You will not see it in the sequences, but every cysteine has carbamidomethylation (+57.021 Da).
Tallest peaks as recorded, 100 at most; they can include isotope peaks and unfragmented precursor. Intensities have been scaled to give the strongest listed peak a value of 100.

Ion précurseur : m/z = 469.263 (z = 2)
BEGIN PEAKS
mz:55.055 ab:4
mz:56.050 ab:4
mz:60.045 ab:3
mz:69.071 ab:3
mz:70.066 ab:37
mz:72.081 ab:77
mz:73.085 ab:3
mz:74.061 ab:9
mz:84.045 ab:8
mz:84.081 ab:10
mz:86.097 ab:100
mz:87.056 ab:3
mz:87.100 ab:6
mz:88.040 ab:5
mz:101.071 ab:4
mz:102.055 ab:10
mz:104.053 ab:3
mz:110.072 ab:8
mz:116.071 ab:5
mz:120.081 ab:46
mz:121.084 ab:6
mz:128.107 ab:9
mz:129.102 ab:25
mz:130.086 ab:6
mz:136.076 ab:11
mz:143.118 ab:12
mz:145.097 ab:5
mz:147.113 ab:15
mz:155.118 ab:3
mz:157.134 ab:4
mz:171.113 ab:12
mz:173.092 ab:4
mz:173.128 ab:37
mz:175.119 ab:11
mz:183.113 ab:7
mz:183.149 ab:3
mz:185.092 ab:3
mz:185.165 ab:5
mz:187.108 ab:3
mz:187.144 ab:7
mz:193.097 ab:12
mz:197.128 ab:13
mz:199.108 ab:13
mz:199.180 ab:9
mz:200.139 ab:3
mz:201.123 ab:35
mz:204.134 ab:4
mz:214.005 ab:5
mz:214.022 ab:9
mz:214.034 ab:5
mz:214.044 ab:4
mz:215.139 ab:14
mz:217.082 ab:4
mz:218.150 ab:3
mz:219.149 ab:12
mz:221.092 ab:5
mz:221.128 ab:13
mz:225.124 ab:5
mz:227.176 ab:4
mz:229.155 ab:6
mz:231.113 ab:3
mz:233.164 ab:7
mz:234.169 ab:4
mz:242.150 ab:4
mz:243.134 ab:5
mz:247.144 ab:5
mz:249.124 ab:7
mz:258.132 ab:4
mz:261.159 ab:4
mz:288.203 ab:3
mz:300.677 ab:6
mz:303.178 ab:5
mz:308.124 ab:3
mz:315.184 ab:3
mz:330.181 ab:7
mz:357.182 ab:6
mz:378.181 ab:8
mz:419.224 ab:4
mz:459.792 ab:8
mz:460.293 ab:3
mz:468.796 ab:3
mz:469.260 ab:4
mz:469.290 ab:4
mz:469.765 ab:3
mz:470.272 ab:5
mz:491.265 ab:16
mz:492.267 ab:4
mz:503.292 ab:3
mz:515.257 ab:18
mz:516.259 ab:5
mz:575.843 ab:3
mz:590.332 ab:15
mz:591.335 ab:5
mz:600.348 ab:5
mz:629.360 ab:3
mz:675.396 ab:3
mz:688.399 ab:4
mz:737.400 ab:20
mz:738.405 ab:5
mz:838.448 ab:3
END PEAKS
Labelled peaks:
147.113 y1 +K
218.150 y2 +A
378.181 y3 +C
491.265 y4 +I
590.332 y5 +V
737.400 y6 +F
838.448 y7 +T
201.123 b2 +VT
129.102 y1-H2O
130.086 y1-NH3
200.139 y2-H2O
183.113 b2-H2O
330.181 b3-H2O
173.128 a2
469.260 parent²⁺
219.149 FV-CO internal
221.128 TF-CO internal
231.113 TF-H2O internal
247.144 FV internal
249.124 TF internal
72.081 imm(V)
74.061 imm(T)
84.081 imm(K-NH3)
86.097 imm(L/I)
120.081 imm(F)
73.085 imm(V)+i
87.100 imm(L/I)+i
121.084 imm(F)+i
469.765 parent²⁺+i
492.267 y4+i
591.335 y5+i
738.405 y6+i
Leading candidate: VTFVICAK (near certain, 99%)
Modified residues: only the fixed ones; Chemical formula: C43H72N10O11S; Cleavages seen: 7 of 7; Species: Cryptococcus neoformans; Measured neutral mass: 936.511 Da; Order not fixed by the main ion series: none

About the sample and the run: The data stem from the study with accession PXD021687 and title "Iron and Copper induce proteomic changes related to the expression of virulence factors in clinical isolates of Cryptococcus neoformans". Organism: Cryptococcus neoformans VNI. Proteins were subjected to digestion with trypsin. MS used: Q Exactive HF.